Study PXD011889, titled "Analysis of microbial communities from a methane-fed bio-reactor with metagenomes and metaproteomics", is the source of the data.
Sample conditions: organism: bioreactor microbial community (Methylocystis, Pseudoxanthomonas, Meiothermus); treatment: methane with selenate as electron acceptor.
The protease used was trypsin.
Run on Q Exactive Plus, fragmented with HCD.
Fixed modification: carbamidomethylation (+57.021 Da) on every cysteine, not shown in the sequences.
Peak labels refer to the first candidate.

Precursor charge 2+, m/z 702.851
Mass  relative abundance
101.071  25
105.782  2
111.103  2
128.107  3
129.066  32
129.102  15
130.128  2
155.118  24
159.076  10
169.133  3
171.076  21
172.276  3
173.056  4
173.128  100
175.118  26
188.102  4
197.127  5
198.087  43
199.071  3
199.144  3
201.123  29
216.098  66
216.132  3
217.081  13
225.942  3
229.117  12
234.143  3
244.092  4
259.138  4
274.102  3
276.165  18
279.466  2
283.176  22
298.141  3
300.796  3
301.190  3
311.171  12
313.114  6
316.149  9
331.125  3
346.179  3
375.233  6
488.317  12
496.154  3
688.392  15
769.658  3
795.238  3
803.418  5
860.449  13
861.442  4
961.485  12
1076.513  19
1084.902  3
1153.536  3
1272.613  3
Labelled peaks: 175.118 y1, 276.165 y2, 375.233 y3, 488.317 y4, 688.392 y6, 803.418 y7, 860.449 y8, 961.485 y9, 1076.513 y10, 129.066 b2, 216.098 b3, 259.138 y2-NH3, 198.087 b3-H2O, 311.171 b4-H2O, 101.071 a2, 188.102 a3, 159.076 internal AS, 173.056 internal GD, 173.128 internal SI-CO, 199.071 internal DT-H2O, 201.123 internal SI, 217.081 internal DT, 229.117 internal ID, 244.092 internal GDA, 274.102 internal DTG, 298.141 internal SID-H2O, 316.149 internal SID
Candidate sequences:
* GASIDTGDAELVTR (99%)
Modified residues: none
Monoisotopic mass: 1403.6892 Da
Share of listed intensity explained: 76%
Precursor neutral mass: 1403.687 Da